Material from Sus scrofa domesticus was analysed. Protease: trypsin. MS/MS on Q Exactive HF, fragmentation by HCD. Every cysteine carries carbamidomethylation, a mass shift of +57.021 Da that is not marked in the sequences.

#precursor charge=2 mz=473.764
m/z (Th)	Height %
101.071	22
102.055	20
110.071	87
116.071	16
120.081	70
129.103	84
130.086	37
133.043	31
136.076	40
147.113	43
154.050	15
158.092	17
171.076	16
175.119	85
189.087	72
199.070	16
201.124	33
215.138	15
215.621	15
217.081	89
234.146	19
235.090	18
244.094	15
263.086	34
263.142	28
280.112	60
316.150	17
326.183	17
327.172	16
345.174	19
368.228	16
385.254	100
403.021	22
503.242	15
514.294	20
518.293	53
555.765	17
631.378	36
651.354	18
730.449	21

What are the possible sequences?
SEVLGVQSK
Estimated probability: 0.99

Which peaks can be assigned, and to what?
b2 = 217.081; y1-H2O = 129.103; a2 = 189.087; y5 = 518.293; y1 = 147.113; y1-NH3 = 130.086; y6 = 631.378; Q immonium = 101.071; y7 = 730.449; E immonium = 102.055; y2 = 234.146; y3-NH3 = 345.174; b3 = 316.150; b2-H2O = 199.070

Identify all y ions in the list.
y1, y2, y5, y6 and y7.

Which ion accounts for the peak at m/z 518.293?
It is y5 at m/z 518.293: the last 5 residues (GVQSK), charge 1+.